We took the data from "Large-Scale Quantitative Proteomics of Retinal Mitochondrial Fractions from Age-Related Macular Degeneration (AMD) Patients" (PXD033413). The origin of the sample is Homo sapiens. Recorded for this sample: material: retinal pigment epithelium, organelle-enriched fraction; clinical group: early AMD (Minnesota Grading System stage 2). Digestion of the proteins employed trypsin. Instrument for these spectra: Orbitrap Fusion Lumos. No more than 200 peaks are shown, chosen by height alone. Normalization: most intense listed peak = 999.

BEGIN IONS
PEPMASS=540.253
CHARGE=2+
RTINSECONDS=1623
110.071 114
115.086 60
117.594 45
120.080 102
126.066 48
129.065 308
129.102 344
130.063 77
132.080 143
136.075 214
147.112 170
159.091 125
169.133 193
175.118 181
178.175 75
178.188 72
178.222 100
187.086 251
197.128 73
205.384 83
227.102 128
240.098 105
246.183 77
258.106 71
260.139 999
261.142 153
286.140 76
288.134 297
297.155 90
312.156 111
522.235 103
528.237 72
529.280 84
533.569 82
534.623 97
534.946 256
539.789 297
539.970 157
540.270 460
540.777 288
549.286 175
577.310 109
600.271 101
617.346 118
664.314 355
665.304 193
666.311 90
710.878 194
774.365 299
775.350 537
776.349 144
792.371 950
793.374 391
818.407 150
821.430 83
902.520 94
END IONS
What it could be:
#1 TWQDSDTVK	confident, 99%
Modifications: none | Formula: C46H70N12O18 | Calculated monoisotopic mass: 1078.4931 Da | Taxon: Homo sapiens | Measured neutral mass: 1078.491 Da | Order not shown by the fragments: T1-W2, S5-T7
Peak labels:
147.112  y1+ +K
246.183  y2+ +V
549.286  y5+ +SDT
664.314  y6+ +D
792.371  y7+ +Q
288.134  b2+ +TW
129.102  y1-H2O+
774.365  y7-H2O+
775.350  y7-NH3+
260.139  a2+
159.091  immonium W
261.142  a2+ isotope
776.349  y7-NH3+ isotope
793.374  y7+ isotope